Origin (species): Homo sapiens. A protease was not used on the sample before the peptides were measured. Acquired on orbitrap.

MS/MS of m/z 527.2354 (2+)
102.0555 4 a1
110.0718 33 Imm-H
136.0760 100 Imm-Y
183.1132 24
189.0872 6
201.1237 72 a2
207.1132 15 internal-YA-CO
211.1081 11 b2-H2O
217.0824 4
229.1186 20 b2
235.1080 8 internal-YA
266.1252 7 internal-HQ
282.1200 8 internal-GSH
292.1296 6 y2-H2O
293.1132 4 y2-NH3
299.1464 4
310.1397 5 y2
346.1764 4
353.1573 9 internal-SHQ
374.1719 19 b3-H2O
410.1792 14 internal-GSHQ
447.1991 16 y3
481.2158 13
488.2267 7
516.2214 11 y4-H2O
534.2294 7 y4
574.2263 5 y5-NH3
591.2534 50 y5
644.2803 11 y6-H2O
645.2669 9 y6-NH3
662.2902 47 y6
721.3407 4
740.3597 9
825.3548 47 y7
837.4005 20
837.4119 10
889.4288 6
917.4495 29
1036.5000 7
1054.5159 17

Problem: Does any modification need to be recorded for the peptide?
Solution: None to report.

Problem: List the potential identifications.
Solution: EVYAGSHQY
Probability: 99%

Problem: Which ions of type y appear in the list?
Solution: y2, y3, y4, y5, y6 and y7.

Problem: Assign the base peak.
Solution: m/z 136.0760 is assigned as Imm-Y, that is, the immonium ion of tyrosine.

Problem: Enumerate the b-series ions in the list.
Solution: b2.

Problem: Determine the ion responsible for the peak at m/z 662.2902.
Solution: The signal at m/z 662.2902 corresponds to y6, namely the last 6 residues (AGSHQY), charge 1+.